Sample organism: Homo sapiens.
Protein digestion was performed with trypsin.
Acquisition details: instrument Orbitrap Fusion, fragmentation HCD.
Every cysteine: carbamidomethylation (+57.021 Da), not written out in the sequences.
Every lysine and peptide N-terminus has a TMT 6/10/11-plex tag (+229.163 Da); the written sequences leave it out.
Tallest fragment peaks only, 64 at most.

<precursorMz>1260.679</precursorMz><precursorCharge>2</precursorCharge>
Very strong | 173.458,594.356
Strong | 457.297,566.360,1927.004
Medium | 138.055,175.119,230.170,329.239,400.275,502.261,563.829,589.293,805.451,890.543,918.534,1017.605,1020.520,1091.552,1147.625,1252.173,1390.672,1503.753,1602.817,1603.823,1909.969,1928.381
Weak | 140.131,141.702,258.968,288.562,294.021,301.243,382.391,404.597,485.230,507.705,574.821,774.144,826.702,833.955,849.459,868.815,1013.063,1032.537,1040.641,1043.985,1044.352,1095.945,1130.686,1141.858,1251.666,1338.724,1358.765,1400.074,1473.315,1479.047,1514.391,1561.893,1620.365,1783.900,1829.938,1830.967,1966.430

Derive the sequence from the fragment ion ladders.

Precursor m/z 1260.679 at 2+ works out to 2519.343 Da neutral mass.

y series from the C-terminal end, starting value H2O + H+ (19.018):
y1 175.119: +156.101 = R
y? 502.261: +327.142 = an unassigned stretch
y? 589.293: +87.032 = S
y? 1020.520: +431.227 = an unassigned stretch
y? 1091.552: +71.032 = A
y? 1390.672: +299.120 = an unassigned stretch
y? 1503.753: +113.081 = L/I
y? 1602.817: +99.064 = V
y? 1829.938: +227.121 = a gap that fits A + R, or L/I + N, or Q + V (order open)
y? 1927.004: +97.066 = P
Last y ion to MH+: 593.35 = an unassigned stretch

The b series is read from the N-terminus and starts from a proton (1.007):
b1 329.239: +328.232 = V with the terminal +229.16
b2 400.275: +71.036 = A
b3 457.297: +57.022 = G
b4 594.356: +137.059 = H
b6 805.451: +211.095 = a gap that fits N + P (order open)
b7 918.534: +113.083 = L/I
b8 1017.605: +99.071 = V
b9 1130.686: +113.081 = L/I
b11 1358.765: +228.079 = a gap that fits M + P, or N + N (order open)

The complement of y 1829.938 lies 114.03 from b 805.451: N
The complement of y 1091.552 lies 71.04 from b 1358.765: A

Result: VAGHPNLVL(228.079 Da)AA(431.227 Da)S(327.142 Da)R, incomplete where a mass is shown. Mass does not tell L from I, so L stands for either.

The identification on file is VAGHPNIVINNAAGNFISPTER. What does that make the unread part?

228.079 = NN (calculated 228.086)
431.227 = GNFI (calculated 431.217)
327.142 = PTE (calculated 327.143)
Whole peptide: calculated 2519.345 Da, measured 2519.343.

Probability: 0.99
Assignments: {"594.356": "b4+", "1927.004": "y18+", "566.360": "a4+", "457.297": "b3+", "1252.173": "parent-NH3++", "230.170": "cleaved tag", "1390.672": "y13+", "1503.753": "y14+", "400.275": "b2+", "1017.605": "b8+", "805.451": "b6+", "1603.823": "y15+ M+1", "589.293": "y5+", "502.261": "y4+", "1602.817": "y15+", "918.534": "b7+", "329.239": "b1+", "175.119": "y1+", "1909.969": "y18-NH3+", "1091.552": "y10+", "1020.520": "y9+", "890.543": "a7+", "1032.537": "y19++", "485.230": "y4-NH3+", "1130.686": "b9+", "1251.666": "parent-H2O++", "301.243": "a1+", "1829.938": "y17+", "1358.765": "b11+"}